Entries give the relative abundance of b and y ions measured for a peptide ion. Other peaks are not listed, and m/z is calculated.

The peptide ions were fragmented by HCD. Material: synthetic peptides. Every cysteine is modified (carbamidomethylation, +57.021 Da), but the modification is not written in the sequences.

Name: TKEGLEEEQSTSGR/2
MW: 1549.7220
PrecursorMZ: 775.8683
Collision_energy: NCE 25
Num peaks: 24
175.119 2 y1
230.150 54 b2
232.140 4 y2
319.172 8 y3
359.193 26 b3
420.220 7 y4
507.252 15 y5
529.298 23 b5
635.311 17 y6
658.341 15 b6
661.297 10 y12^2
725.344 22 y13^2
764.353 21 y7
787.383 12 b7
893.396 38 y8
916.426 11 b8
1022.439 52 y9
1044.484 9 b9
1131.516 2 b10
1135.523 12 y10
1192.544 59 y11
1232.564 3 b11
1319.596 2 b12
1321.587 100 y12

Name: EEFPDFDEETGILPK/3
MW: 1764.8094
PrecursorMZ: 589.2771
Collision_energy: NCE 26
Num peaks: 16
147.113 20 y1
244.166 91 y2
259.092 78 b2
314.705 10 y6^2
357.250 30 y3
379.226 10 y7^2
406.161 19 b3
527.355 17 y5
618.241 13 b5
628.403 26 y6
680.835 100 y12^2
754.369 28 y13^2
757.445 29 y7
765.309 14 b6
880.336 14 b7
886.488 13 y8

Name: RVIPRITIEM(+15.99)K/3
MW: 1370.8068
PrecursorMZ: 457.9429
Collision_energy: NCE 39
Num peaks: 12
147.113 53 y1
256.177 6 b2
294.148 8 y2
311.711 20 b5^2
368.253 3 b6^2
369.261 21 b3
418.777 42 b7^2
466.314 5 b4
475.319 31 b8^2
539.840 100 b9^2
613.358 2 b10^2
836.547 2 b7

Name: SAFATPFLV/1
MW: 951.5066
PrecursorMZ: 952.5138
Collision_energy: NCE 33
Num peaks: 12
118.086 1 y1
159.076 9 b2
231.170 39 y2
306.145 74 b3
377.182 33 b4
378.239 14 y3
475.292 100 y4
478.230 21 b5
575.282 5 b6
576.339 15 y5
722.351 3 b7
835.435 2 b8

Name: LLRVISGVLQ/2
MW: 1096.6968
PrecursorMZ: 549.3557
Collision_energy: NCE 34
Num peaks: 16
147.076 100 y1
227.175 1 b2
260.160 45 y2
370.245 2 b7^2
383.277 4 b3
419.779 1 b8^2
476.321 1 b9^2
482.345 2 b4
503.282 1 y5
595.429 5 b5
682.461 3 b6
739.482 22 b7
838.551 72 b8
871.536 1 y8
951.635 37 b9
984.620 1 y9

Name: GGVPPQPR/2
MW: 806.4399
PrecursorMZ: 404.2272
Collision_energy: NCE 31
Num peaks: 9
115.050 1 b2
175.119 4 y1
214.119 5 b3
249.145 17 y4^2
272.172 7 y2
297.672 100 y5^2
400.230 3 y3
497.283 44 y4
594.336 86 y5